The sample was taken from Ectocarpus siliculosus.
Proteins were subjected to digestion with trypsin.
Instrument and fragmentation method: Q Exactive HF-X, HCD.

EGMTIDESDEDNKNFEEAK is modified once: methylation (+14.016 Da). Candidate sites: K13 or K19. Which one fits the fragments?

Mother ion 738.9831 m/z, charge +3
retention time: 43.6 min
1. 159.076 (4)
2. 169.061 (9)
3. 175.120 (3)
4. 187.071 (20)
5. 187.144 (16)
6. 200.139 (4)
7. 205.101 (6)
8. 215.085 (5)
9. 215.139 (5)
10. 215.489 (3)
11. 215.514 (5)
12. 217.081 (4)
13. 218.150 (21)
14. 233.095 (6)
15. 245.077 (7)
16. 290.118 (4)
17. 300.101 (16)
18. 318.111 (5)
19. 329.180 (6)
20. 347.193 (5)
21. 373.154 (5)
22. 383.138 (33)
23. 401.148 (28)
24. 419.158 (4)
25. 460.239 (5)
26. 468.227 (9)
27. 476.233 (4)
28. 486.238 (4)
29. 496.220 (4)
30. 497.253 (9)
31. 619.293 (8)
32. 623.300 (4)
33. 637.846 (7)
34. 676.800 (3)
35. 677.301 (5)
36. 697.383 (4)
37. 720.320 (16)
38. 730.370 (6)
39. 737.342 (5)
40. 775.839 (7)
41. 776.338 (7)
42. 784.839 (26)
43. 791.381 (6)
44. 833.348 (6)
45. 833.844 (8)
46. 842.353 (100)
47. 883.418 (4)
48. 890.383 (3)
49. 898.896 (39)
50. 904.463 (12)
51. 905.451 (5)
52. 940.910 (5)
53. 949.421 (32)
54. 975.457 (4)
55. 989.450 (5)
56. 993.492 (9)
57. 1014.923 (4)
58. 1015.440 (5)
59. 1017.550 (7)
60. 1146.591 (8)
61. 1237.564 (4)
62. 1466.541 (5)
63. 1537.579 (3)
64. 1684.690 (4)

What is seen for y2 at 218.150, y3 at 347.193 and y6 at 737.342 fits K13 and does not fit K19. The peptide is EGMTIDESDEDNK(me)NFEEAK, with the modification on K13.

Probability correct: 0.99
Ion assignments: {"159.076": "a2", "169.061": "b2-H2O", "187.071": "b2", "187.144": "int. TI-CO", "200.139": "y2-H2O", "205.101": "int. MT-CO", "215.085": "int. MT-H2O", "215.139": "int. TI", "217.081": "int. ES", "218.150": "y2", "233.095": "int. MT", "245.077": "int. DE", "290.118": "a3", "300.101": "b3-H2O", "318.111": "b3", "329.180": "y3-H2O", "347.193": "y3", "401.148": "b4-H2O", "419.158": "b4", "476.233": "y4", "497.253": "y8++", "619.293": "y10++", "623.300": "y5", "676.800": "y11++", "677.301": "y11++ M+1", "720.320": "y12++", "737.342": "y6", "775.839": "y13-H2O++", "776.338": "y13-H2O++ M+1", "784.839": "y13++", "833.348": "y14-H2O++", "833.844": "y14-NH3++", "842.353": "y14++", "890.383": "y15-NH3++", "898.896": "y15++", "940.910": "y16-NH3++", "949.421": "y16++", "993.492": "y8", "1014.923": "y17++", "1237.564": "y10"}